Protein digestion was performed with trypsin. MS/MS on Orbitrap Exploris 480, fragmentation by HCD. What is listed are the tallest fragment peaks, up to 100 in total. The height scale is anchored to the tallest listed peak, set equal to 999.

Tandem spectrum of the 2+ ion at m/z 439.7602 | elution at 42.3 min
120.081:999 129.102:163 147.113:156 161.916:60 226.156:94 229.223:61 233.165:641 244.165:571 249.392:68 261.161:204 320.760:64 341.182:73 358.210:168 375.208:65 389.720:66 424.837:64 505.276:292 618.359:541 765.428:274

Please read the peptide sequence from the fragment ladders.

Precursor at m/z 439.7602 and 2+, hence neutral mass 877.506 Da.

Series: y; read from: C-terminus; start: water plus a proton (19.018):
y1 147.113: +128.095 = K
y? 261.161: +114.048 = tentatively N, or G + G
y? 358.210: +97.049 = P
y? 505.276: +147.066 = F
y? 765.428: +260.152 = a gap, perhaps F + L/I
Gap between the last y ion and the whole peptide (MH+): 113.09 = L/I

So far the sequence reads L[260.152 Da]FP[114.048 Da]K, with masses in place of the unread parts. Mass does not tell L from I, so L stands for either.

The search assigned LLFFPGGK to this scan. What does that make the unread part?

260.152 = LF (calculated 260.152)
114.048 = GG (calculated 114.043)
Total: 877.506 Da calculated, 877.506 Da from the precursor.

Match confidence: 0.90
Fragment assignments: 120.081 [imm(F)], 129.102 [y1-H2O], 147.113 [y1], 261.161 [y3], 341.182 [y4-NH3], 358.210 [y4], 505.276 [y5], 618.359 [b5], 765.428 [y7]